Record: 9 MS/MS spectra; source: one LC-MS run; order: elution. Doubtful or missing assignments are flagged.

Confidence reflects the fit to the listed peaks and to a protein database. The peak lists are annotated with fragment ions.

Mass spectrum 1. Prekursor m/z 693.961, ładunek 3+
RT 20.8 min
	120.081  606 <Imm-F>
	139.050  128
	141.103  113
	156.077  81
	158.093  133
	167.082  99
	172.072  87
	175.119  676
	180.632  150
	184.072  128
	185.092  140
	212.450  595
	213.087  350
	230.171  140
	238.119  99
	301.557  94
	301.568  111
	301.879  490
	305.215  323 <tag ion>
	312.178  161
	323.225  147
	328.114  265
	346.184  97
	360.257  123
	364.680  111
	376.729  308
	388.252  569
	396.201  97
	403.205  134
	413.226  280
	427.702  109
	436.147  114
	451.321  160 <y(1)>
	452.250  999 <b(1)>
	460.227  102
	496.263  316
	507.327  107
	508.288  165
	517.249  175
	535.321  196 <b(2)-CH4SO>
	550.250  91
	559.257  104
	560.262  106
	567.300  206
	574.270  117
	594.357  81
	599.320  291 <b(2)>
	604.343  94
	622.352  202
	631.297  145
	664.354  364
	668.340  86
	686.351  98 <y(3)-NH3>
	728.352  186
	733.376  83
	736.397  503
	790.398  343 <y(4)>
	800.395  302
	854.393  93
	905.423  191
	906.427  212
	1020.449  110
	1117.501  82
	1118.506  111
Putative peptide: [TMTpro]-M[Oxidation]FES[Phospho]LDS[Phospho]SAT[Phospho]K[TMTpro]
Conf.: 45%
Other contenders: [TMTpro]-M[Oxidation]FES[Phospho]LDS[Phospho]S[Phospho]ATK[TMTpro] (25%); [TMTpro]-M[Oxidation]FESLDS[Phospho]S[Phospho]AT[Phospho]K[TMTpro] (10%); [TMTpro]-M[Oxidation]FES[Phospho]LDSS[Phospho]AT[Phospho]K[TMTpro] (10%)
These differ only in where the modification sits.
Measured neutral mass: 2078.861 Da

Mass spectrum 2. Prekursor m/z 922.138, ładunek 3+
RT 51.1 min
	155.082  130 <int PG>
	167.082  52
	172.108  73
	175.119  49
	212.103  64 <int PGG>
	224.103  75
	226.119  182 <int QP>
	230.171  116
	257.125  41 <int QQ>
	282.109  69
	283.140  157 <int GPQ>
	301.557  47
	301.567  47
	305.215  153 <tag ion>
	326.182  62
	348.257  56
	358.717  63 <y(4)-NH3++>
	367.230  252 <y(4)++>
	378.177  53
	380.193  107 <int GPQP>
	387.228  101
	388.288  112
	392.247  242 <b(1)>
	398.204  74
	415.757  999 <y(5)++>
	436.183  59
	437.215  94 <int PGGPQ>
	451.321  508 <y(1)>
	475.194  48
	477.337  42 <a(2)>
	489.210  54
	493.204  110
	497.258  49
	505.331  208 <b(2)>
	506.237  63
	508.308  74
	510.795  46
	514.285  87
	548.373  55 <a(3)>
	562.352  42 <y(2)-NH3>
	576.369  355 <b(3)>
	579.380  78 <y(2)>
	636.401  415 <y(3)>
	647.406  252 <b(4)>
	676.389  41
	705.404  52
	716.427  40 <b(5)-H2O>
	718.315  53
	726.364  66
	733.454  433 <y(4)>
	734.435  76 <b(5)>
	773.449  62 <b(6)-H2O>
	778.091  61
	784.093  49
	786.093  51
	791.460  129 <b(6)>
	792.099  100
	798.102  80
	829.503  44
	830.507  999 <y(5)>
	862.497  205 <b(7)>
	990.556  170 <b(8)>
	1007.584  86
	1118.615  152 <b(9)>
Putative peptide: [TMTpro]-SLAASGAQQPDS[Phospho]PGGPQPPGQK[TMTpro] via the M+1 peak
Conf.: 90%
Cleavages seen: 14 of 21; Measured neutral mass: 2763.392 Da (M+1 peak)

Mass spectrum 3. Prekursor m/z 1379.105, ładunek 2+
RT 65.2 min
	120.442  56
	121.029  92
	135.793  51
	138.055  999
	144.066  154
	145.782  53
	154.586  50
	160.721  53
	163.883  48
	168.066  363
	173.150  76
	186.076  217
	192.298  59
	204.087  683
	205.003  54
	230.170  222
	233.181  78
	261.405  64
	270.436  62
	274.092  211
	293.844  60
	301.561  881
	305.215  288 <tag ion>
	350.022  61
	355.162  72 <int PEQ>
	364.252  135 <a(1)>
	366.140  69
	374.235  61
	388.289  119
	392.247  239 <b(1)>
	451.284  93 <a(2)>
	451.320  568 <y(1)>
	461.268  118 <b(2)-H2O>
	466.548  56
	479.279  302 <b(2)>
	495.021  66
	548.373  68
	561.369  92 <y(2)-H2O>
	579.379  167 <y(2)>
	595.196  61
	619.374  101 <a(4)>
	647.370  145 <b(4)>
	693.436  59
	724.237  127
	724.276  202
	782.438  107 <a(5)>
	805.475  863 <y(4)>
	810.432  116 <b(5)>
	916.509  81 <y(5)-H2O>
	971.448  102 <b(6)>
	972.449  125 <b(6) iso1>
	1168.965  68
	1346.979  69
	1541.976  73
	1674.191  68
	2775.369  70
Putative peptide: [+304.2071]-SSPAYC[+58.0055]T[+79.9663]S[+79.9663]SSDITEPEQK[+304.2071] via the M+1 peak
Conf.: 10%
Other contenders: [+304.2071]-SSPAYC[+58.0055]T[+79.9663]SSS[+79.9663]DITEPEQK[+304.2071] via the M+1 peak (10%); [+304.2071]-SSPAYC[+58.0055]TS[+79.9663]SS[+79.9663]DITEPEQK[+304.2071] via the M+1 peak (10%); [+304.2071]-SSPAYC[+58.0055]TS[+79.9663]S[+79.9663]SDITEPEQK[+304.2071] via the M+1 peak (10%)
These differ only in where the modification sits.
Measured neutral mass: 2756.195 Da (M+1 peak)

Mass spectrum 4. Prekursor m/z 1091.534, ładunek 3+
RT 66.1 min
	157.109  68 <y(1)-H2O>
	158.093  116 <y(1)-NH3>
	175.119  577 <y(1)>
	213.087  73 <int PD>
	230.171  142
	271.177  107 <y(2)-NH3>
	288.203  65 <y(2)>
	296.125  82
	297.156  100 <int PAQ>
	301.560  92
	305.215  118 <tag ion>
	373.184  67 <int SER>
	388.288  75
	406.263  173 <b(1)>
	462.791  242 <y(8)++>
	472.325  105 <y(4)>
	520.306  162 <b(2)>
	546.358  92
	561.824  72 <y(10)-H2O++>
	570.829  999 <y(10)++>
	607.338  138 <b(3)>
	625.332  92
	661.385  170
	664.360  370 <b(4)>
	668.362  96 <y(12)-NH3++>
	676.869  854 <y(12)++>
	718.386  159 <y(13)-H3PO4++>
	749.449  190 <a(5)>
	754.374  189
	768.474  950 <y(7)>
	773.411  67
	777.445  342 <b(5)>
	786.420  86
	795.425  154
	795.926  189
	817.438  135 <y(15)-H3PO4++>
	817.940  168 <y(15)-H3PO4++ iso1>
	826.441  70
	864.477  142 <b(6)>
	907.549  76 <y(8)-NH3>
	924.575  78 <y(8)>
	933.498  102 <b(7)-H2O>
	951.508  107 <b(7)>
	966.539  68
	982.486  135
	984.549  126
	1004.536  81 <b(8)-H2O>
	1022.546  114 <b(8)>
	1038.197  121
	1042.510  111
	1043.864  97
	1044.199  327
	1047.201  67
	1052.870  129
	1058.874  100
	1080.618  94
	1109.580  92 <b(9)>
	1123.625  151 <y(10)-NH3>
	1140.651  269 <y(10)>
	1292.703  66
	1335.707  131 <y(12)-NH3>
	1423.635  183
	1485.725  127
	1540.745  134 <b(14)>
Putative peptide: [TMTpro]-TNSGISSASGGSTEPTT[Phospho]PDSERPAQALLR via the M+1 peak
Conf.: 95%
Cleavages seen: 17 of 28; Measured neutral mass: 3271.580 Da (M+1 peak)

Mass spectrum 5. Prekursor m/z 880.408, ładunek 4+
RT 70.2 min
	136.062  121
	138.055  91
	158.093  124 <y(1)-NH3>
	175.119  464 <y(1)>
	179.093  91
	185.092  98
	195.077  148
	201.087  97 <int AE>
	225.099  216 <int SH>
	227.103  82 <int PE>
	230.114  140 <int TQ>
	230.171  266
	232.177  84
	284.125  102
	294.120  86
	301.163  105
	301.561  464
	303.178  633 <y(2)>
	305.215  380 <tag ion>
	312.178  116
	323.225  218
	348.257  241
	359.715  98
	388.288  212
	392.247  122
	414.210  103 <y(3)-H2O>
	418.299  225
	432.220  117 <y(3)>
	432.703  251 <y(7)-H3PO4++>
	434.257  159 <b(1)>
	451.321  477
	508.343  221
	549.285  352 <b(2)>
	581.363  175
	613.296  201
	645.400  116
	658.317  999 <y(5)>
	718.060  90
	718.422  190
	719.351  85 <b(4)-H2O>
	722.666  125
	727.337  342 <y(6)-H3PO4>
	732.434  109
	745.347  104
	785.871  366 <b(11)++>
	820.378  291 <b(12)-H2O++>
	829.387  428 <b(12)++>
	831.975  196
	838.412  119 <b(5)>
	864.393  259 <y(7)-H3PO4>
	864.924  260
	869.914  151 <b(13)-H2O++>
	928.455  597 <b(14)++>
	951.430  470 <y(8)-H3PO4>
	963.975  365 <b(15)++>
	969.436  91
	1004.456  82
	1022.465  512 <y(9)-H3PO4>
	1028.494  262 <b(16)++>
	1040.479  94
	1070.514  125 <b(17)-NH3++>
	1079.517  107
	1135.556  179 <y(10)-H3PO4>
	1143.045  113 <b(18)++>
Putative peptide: [TMTpro]-EDSTTFANREDSVVAETQLASHS[Phospho]PEEQR via the M+1 peak
Conf.: 99%
Cleavages seen: 13 of 27; Measured neutral mass: 3517.603 Da (M+1 peak)

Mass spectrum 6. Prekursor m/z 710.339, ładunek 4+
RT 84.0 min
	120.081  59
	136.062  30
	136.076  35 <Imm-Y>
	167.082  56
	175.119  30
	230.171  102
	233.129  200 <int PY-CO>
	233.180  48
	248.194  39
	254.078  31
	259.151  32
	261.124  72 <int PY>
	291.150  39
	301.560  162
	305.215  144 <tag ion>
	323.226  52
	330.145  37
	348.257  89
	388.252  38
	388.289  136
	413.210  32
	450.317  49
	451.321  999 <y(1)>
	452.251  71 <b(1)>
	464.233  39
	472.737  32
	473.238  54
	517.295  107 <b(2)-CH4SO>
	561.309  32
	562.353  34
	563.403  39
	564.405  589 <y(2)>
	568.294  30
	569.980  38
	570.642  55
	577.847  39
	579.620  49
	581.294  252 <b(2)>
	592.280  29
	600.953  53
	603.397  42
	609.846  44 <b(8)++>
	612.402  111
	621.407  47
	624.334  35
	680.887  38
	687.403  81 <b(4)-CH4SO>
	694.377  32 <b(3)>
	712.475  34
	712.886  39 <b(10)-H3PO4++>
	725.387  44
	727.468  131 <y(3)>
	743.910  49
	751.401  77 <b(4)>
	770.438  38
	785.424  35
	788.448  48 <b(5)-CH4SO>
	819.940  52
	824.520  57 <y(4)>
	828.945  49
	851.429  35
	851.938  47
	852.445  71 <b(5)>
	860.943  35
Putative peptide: [TMTpro]-M[Oxidation]ELGTPLRHS[Phospho]GS[Phospho]TS[Phospho]PYLK[TMTpro]
Conf.: 40%
Other contenders: [TMTpro]-M[Oxidation]ELGTPLRHS[Phospho]GST[Phospho]S[Phospho]PYLK[TMTpro] (35%); [TMTpro]-M[Oxidation]ELGTPLRHS[Phospho]GS[Phospho]T[Phospho]SPYLK[TMTpro] (10%); [TMTpro]-M[Oxidation]ELGTPLRHSGS[Phospho]T[Phospho]S[Phospho]PYLK[TMTpro] (5%)
These differ only in where the modification sits.
Measured neutral mass: 2837.327 Da

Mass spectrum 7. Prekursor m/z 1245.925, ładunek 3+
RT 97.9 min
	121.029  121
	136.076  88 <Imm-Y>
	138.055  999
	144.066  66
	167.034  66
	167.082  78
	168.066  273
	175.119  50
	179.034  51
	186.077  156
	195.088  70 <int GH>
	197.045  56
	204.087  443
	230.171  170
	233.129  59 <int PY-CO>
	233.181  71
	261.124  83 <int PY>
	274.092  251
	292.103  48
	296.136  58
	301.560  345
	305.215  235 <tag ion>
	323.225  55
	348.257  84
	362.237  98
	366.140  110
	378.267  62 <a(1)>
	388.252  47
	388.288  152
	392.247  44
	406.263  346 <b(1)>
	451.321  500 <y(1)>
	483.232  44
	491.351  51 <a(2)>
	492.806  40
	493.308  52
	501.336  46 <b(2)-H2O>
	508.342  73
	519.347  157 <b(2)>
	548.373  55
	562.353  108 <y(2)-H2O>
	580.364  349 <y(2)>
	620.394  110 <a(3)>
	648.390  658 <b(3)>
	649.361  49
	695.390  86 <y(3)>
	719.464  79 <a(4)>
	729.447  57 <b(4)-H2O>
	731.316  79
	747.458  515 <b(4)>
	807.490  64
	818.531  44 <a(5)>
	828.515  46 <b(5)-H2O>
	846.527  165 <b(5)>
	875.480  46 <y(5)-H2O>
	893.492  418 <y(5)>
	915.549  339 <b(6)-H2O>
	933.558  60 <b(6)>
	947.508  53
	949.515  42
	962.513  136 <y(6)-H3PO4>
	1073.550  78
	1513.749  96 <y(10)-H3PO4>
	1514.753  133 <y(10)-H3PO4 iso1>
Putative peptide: [TMTpro]-TLEVVSPSQSVTGSAGHT[Phospho]PYYQS[Phospho]PTDEK[TMTpro] via the M+2 peak
Conf.: 45%
Other contenders: [TMTpro]-TLEVVSPS[Phospho]QSVTGSAGHTPYYQS[Phospho]PTDEK[TMTpro] via the M+2 peak (15%); [TMTpro]-TLEVVS[Phospho]PSQSVTGSAGHTPYYQS[Phospho]PTDEK[TMTpro] via the M+2 peak (10%); [TMTpro]-TLEVVSPSQS[Phospho]VTGSAGHTPYYQS[Phospho]PTDEK[TMTpro] via the M+2 peak (10%)
These differ only in where the modification sits.
Measured neutral mass: 3734.753 Da (M+2 peak)

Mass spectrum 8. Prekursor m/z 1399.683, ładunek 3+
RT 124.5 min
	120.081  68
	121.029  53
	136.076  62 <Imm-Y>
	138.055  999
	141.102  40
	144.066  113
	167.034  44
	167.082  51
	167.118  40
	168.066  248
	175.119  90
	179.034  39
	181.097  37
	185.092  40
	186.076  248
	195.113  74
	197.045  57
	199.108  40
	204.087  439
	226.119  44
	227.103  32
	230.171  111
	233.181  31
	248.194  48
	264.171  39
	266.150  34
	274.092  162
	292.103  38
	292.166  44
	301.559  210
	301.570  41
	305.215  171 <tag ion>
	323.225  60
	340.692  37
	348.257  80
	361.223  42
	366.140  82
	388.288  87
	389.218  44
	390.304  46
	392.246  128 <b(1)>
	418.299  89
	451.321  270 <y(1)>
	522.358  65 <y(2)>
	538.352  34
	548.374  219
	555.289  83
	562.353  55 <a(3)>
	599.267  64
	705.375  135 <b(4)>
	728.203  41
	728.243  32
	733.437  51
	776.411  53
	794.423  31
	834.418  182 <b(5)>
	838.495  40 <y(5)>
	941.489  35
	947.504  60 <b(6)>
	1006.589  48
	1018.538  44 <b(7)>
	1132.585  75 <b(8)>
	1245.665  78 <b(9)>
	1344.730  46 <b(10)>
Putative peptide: [TMTpro]-SPTDEIANLVPSVQYSDK[TMTpro]AS[Phospho]LGS[Phospho]DDSTQAK[TMTpro] via the M+1 peak
Conf.: 15%
Other contenders: [TMTpro]-SPTDEIANLVPS[Phospho]VQYSDK[TMTpro]ASLGS[Phospho]DDSTQAK[TMTpro] via the M+1 peak (15%); [TMTpro]-SPTDEIANLVPSVQYS[Phospho]DK[TMTpro]ASLGS[Phospho]DDSTQAK[TMTpro] via the M+1 peak (10%); [TMTpro]-SPTDEIANLVPS[Phospho]VQYSDK[TMTpro]AS[Phospho]LGSDDSTQAK[TMTpro] via the M+1 peak (10%)
These differ only in where the modification sits.
Measured neutral mass: 4196.027 Da (M+1 peak)

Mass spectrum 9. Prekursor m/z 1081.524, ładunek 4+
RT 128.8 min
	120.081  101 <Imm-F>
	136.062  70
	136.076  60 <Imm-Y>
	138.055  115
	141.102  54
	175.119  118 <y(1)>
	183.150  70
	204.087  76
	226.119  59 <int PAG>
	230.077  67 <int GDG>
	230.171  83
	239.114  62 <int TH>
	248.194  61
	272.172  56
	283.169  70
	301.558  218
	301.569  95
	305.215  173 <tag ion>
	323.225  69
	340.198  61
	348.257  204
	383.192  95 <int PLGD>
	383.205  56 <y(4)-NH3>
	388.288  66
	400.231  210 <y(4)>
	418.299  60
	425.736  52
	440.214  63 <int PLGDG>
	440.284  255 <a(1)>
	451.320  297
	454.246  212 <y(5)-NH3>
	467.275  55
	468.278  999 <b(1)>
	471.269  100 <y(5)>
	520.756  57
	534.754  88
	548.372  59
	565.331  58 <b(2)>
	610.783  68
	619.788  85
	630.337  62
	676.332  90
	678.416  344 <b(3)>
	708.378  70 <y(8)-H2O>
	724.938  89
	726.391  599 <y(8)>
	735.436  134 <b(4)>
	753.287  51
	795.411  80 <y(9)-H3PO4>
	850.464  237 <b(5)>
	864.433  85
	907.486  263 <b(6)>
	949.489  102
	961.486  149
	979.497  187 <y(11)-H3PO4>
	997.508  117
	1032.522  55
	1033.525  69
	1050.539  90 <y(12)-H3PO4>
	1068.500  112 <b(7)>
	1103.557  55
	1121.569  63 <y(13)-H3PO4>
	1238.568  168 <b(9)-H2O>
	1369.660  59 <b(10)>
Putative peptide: [+304.2071]-YPLGDGC[+58.0055]STLLADVLQTHNTVFQEHAAPSS[+79.9663]PGTAPAGR via the M+2 peak
Conf.: 85%
Measured neutral mass: 4322.067 Da (M+2 peak)

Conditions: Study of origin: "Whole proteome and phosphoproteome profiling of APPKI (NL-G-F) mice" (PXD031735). Derived from Mus musculus. Brain proteome and phosphoproteome of APP knock-in (NL-G-F) mice were profiled with TMT labelling and compared with wild type controls to understand molecular changes in amyloid pathology. Sample conditions: material: brain. enzyme=trypsin. Spectra were acquired by HCD fragmentation; the instrument was Q Exactive HF.